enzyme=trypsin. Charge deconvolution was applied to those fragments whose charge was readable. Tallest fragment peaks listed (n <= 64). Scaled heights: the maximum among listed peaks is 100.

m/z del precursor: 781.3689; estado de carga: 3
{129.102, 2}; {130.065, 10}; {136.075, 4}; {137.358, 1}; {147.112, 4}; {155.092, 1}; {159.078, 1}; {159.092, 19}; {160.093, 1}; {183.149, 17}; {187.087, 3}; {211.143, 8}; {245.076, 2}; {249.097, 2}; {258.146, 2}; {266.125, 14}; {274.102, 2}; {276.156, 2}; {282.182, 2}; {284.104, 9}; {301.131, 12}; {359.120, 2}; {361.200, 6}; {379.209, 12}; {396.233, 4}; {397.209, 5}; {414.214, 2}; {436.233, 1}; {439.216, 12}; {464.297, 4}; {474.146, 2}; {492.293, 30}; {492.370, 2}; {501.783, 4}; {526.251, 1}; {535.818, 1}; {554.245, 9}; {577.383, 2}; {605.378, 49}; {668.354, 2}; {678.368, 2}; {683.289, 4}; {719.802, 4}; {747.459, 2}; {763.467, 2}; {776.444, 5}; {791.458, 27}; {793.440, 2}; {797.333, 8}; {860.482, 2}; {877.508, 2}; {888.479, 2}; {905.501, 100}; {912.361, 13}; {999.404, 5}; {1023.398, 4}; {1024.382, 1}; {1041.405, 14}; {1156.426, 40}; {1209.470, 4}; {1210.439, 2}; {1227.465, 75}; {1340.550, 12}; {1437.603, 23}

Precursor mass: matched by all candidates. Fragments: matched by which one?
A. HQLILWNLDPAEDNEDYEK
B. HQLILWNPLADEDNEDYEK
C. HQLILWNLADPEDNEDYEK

It's B: HQLILWNPLADEDNEDYEK. b and y ions that find a matching peak: 17 for A, 20 for B and 16 for C.

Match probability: 99%
Fragment matches:
905.50,b7
1227.47,y10
605.38,b5
1156.43,y9
492.29,b4
791.46,b6
1437.60,y12
159.09,imm W
183.15,int PL-CO
1041.41,y8
266.13,b2
912.36,y7
1340.55,y11
439.22,y3
379.21,b3
301.13,int WN
554.25,y4
797.33,y6
211.14,int PL
361.20,b3-H2O
397.21,int PLAD
464.30,a4
147.11,y1
501.78,b8++
136.08,imm Y
396.23,b6++
683.29,y5
1023.40,y8-H2O
282.18,int PLA
877.51,a7
763.47,a6
577.38,a5
888.48,b7-NH3
414.21,int LWN
258.15,y2-H2O
276.16,y2
1210.44,y10-NH3
359.12,int EDN
474.15,int DEDN
249.10,b2-NH3
245.08,int DE
129.10,y1-H2O
1024.38,y8-NH3
526.25,int PLADE